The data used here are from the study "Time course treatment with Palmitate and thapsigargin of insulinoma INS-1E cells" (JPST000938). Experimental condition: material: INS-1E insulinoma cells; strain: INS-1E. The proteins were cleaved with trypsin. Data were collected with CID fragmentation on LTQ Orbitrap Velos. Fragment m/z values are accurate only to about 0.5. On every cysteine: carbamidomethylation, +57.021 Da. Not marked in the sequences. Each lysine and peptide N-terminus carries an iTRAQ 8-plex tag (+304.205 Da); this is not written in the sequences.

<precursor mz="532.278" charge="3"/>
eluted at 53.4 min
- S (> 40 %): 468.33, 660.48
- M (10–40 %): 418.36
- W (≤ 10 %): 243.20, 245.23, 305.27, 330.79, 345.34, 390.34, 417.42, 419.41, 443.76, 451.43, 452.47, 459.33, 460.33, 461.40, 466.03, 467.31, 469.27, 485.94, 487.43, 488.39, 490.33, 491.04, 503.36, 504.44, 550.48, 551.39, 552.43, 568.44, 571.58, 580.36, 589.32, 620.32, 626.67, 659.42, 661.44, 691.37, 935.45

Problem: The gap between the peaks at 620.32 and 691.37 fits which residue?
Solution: For a gap of 71.05, the match is alanine (A), with residue mass 71.04.

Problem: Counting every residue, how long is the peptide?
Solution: The peptide is 11 residues long.

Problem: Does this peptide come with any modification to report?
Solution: Yes, it is modified: oxidation on M5.

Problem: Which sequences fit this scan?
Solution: IIEPM(+15.99)ACDGLR
ID confidence: high, 99%
Next best: -

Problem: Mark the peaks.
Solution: 468.33 -> y8^2, 660.48 -> b3, 418.36 -> b1, 935.45 -> y8, 503.36 -> a2, 691.37 -> y6, 620.32 -> y5, 419.41 -> b1 13C, 661.44 -> b3 13C, 345.34 -> y3, 580.36 -> y10-H2O^2, 589.32 -> y10^2

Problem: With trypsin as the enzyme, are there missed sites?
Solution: No.

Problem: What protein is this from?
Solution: Plasma membrane calcium-transporting ATPase 3 (Atp2b3, Q64568, Rattus norvegicus), residues 634 to 644.

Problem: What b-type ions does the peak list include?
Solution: b1 and b3.

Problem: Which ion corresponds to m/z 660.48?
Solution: For m/z 660.48, the assignment is b3: the first 3 residues (IIE), charge 1+.